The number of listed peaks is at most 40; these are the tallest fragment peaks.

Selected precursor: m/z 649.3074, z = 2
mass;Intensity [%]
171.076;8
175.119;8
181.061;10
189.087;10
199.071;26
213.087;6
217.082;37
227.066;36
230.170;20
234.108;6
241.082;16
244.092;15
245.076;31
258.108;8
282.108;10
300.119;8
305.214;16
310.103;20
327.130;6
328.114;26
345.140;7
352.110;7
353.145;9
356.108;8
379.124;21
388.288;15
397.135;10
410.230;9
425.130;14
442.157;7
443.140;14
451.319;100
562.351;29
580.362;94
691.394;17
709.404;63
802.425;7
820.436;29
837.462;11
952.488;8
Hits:
1. EDTDQEEK[TMTpro]: confident, 99%
PTMs: a TMTpro tag on K8
Mass error: -0.3 ppm
Bond coverage: 6 of 7
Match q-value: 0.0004
Source protein: PC4 and SFRS1-interacting protein (Psip1, Q99JF8)
Measured neutral mass: 1296.600 Da
Assigned peaks:
217.082	a2
227.066	b2-H2O
244.092	internal DQ
245.076	b2
258.108	internal QE
305.214	cleaved tag
327.130	internal TDQ-H2O
328.114	b3-H2O
345.140	internal TDQ
410.230	y4-H2O++
443.140	b4-H2O
451.319	y1
562.351	y2-H2O
580.362	y2
691.394	y3-H2O
709.404	y3
820.436	y4-NH3
837.462	y4
952.488	y5

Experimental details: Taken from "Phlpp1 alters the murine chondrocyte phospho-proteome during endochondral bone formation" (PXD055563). The biological source of the sample is Mus musculus. Conditions of this sample: material: chondrocytes; extract: total protein (unenriched); fraction: 06. Cleaved with trypsin. Measured on Orbitrap Fusion Lumos.